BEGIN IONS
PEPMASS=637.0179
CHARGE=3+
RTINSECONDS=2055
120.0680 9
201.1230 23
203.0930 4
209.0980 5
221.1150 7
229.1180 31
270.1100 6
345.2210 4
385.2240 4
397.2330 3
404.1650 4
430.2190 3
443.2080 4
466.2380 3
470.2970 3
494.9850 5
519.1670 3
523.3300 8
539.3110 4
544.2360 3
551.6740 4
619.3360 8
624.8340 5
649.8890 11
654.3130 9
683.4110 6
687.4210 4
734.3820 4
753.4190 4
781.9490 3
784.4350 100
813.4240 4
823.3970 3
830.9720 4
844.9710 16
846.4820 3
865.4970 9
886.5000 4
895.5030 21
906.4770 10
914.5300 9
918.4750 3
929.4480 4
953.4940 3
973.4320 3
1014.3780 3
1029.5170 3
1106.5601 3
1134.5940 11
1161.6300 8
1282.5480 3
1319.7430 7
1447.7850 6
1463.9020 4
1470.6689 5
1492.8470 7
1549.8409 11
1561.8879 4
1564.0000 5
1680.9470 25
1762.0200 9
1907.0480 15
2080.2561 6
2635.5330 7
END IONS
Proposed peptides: {"DLIPGDLRDLRVEPVTT": 0.99}
Mods: none
Chemical formula: C83H141N23O28
Calculated mass: 1908.0316 Da
Precursor mass error: +0.1 ppm
Explained intensity: 54%
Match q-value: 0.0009
Species: Homo sapiens
Measured neutral mass: 1908.032 Da
Explained peaks: y1 at 120.0680, a2 at 201.1230, y2 at 221.1150, b2 at 229.1180, int. PGD at 270.1100, int. DLR at 385.2240, y11++ at 649.8890, y14++ at 784.4350, b15++ at 844.9710, b16-H2O++ at 886.5000, b16++ at 895.5030, y8 at 914.5300, y9 at 1029.5170, b13 at 1492.8470, y14-H2O at 1549.8409, y15 at 1680.9470

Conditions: The biological source of the sample is Homo sapiens. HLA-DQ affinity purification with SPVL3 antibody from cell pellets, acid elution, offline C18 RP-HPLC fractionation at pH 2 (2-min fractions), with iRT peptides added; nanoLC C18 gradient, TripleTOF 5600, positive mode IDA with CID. Conditions of this sample: run type: fraction series; strain: IHW09063; material: HLA-homozygous B lymphoblastoid cells; medium: RPMI with 15% fetal bovine serum and sodium pyruvate; extract: HLA-DQ-bound peptides (SPVL3 antibody affinity eluate); fraction: RP-HPLC fraction 23. Measurement was carried out with no protease digestion. The instrument was TripleTOF 5600.